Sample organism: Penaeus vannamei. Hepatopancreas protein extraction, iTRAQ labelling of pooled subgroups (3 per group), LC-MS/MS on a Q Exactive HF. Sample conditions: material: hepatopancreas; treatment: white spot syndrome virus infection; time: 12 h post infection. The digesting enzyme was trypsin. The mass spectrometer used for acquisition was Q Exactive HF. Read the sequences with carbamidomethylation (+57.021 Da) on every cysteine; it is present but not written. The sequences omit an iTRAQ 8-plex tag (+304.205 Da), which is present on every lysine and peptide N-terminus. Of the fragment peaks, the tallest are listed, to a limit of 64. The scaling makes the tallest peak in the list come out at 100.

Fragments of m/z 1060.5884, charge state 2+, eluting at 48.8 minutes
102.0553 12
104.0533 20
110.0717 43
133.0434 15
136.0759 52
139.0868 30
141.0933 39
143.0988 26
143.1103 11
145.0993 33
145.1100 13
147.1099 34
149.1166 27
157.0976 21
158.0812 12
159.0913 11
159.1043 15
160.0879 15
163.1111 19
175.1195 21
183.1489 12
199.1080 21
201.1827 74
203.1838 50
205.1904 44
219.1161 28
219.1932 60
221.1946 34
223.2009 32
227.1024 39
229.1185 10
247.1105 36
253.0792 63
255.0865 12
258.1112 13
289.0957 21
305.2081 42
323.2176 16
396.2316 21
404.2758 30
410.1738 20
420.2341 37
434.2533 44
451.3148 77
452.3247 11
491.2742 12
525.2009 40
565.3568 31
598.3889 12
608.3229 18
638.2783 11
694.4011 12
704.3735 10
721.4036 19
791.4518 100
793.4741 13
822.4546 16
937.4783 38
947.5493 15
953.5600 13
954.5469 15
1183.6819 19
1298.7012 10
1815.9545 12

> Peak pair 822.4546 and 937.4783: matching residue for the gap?
They sit 115.0237 apart, and that matches asparagine (N) with deamidation (residue mass 115.0269).

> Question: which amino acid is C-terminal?
That is lysine (K).

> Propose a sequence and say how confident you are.
ESSITN[+0.9840]LEELTFK (probable, 95%)

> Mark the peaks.
102.0553 -> imm E | 434.2533 -> b1 | 451.3148 -> y1 | 598.3889 -> y2 | 608.3229 -> b3 | 721.4036 -> b4 | 791.4518 -> y11-H2O++ | 822.4546 -> b5 | 937.4783 -> b6 | 1183.6819 -> y7 | 1298.7012 -> y8

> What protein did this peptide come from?
Prophenoloxidase-1 (C7M84_021009, A0A3R7LRU7), residues 589 to 601 (not unique: other genes encoding it, 3).

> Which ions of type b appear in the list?
b1, b3, b4, b5 and b6.

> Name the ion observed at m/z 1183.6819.
At m/z 1183.6819 the ion is y7, which denotes the last 7 residues (LEELTFK), charge 1+.

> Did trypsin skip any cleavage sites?
No site was missed.